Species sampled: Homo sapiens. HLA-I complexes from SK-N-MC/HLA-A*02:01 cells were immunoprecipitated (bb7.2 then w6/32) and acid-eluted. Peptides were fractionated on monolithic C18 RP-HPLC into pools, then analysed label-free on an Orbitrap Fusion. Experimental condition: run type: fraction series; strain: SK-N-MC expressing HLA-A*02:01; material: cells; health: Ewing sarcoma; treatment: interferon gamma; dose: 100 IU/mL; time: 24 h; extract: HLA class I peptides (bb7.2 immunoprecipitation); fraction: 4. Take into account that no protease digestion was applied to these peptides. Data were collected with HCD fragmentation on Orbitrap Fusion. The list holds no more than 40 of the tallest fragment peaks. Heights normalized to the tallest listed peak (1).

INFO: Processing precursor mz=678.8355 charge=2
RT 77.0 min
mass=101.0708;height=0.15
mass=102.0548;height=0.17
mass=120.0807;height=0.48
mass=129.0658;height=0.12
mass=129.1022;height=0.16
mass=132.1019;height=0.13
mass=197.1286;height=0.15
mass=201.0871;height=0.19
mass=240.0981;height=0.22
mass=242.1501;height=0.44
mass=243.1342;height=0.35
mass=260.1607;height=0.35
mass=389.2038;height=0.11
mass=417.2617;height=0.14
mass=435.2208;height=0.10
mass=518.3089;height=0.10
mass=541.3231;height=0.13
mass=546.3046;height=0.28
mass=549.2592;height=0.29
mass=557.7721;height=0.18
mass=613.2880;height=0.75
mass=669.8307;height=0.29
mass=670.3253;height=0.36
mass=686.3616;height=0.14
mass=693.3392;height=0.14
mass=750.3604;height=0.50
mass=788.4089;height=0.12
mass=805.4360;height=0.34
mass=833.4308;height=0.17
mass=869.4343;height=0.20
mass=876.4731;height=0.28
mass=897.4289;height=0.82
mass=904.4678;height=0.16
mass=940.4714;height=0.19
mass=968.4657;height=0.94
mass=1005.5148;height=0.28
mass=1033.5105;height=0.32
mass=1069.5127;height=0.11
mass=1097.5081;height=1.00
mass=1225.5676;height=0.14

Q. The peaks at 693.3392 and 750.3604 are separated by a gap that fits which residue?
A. A gap of 57.0212 fits glycine (G), residue mass 57.0215.

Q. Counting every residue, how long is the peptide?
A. Length: 11 residues.

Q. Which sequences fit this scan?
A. RLFEM[Oxidation]GFAEQL
How sure: 0.99

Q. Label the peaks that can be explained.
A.
b9 1097.5081
b8 968.4657
b7 897.4289
b10++ 613.2880
b6 750.3604
immonium F 120.0807
y2-H2O 242.1501
p-NH3++ 670.3253
y2-NH3 243.1342
y2 260.1607
b9-CH4SO 1033.5105
b9++ 549.2592
p-H2O++ 669.8307
b4 546.3046
a7 869.4343
a8 940.4714
internal AE 201.0871
immonium E 102.0548
b7-CH4SO 833.4308
b8-CH4SO 904.4678
immonium Q 101.0708
b3 417.2617
b10 1225.5676
b6-CH4SO 686.3616
b5 693.3392
y1 132.1019
y3 389.2038
a9 1069.5127
a4 518.3089

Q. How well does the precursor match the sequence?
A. The deviation from the calculated m/z of 678.8345 is +1.5 ppm.